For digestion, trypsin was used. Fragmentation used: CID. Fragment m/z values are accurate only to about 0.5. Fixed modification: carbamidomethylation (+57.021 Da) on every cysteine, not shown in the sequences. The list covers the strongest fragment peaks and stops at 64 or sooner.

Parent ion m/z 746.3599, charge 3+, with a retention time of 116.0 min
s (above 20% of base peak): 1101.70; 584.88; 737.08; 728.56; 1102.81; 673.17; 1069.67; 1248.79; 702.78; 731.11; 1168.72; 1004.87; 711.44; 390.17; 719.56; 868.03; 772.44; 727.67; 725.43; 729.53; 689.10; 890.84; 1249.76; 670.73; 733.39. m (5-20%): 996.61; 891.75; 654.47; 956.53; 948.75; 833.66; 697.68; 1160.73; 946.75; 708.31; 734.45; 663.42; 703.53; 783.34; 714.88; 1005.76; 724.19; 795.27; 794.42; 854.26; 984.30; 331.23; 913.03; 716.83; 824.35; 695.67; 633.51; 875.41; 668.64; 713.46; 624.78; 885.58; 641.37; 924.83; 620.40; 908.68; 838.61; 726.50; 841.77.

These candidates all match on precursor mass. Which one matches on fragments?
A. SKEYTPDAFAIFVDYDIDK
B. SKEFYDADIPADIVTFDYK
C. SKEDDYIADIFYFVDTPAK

Which one? B, SKEFYDADIPADIVTFDYK. Match counts for b and y ions: 2 for A, 14 for B and 3 for C.

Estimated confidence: very strong
Annotation: y10^2 = 584.88; y11^2 = 641.37; y5 = 673.17; b13^2 = 733.39; y6 = 772.44; b15^2 = 833.66; y7 = 885.58; b8 = 956.53; b9 = 1069.67; y10 = 1168.72